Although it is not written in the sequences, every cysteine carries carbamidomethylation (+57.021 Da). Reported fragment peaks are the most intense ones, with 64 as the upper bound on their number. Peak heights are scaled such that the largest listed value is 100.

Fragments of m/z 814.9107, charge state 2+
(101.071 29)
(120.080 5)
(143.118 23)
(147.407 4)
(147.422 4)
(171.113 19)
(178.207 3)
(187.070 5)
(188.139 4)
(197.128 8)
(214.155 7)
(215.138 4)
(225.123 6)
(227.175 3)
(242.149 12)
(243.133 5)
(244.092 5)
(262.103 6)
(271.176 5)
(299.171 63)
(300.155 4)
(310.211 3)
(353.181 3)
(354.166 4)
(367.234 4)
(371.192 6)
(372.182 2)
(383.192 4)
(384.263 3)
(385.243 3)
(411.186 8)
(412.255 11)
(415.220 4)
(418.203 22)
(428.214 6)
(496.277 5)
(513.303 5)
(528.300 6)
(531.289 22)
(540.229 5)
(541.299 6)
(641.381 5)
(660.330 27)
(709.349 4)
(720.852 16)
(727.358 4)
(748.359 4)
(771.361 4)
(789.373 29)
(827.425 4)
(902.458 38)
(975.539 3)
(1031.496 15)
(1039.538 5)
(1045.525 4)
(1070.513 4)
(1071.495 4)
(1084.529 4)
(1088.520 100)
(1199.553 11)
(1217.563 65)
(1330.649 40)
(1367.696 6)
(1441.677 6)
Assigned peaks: 101.07 [imm(Q)] | 143.12 [a2] | 171.11 [b2] | 187.07 [internal-EG] | 214.16 [internal-LQ-CO] | 215.14 [internal-LE-CO] | 225.12 [internal-LE-H2O] | 242.15 [internal-LQ] | 243.13 [internal-LE] | 244.09 [y2-H2O] | 262.10 [y2] | 271.18 [a3] | 299.17 [b3] | 300.16 [internal-LEG] | 353.18 [internal-QLE-H2O] | 354.17 [internal-ELE-H2O] | 371.19 [internal-QLE] | 372.18 [internal-ELE] | 384.26 [a4] | 412.26 [b4] | 418.20 [y3] | 428.21 [internal-QLEG] | 513.30 [a5] | 531.29 [y4] | 541.30 [b5] | 660.33 [y5] | 709.35 [b7-H2O] | 720.85 [y12-H2O++] | 727.36 [b7] | 771.36 [y6-H2O] | 789.37 [y6] | 902.46 [y7] | 1031.50 [y8] | 1070.51 [y9-H2O] | 1071.50 [y9-NH3] | 1088.52 [y9] | 1199.55 [y10-H2O] | 1217.56 [y10] | 1330.65 [y11] | 1441.68 [y12-NH3]
Plausible peptides: {"GLQLEGELEELRQD": "almost certain"}
Modifications: none; Chemical formula: C68H113N19O27; Calculated mass: 1627.8053 Da; Precursor mass error: +0.9 ppm; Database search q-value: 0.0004; Cleavage: one end was not made by the enzyme

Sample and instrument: Fragment spectra were generated by HCD and measured on Orbitrap Fusion ETD. Material: synthetic peptides.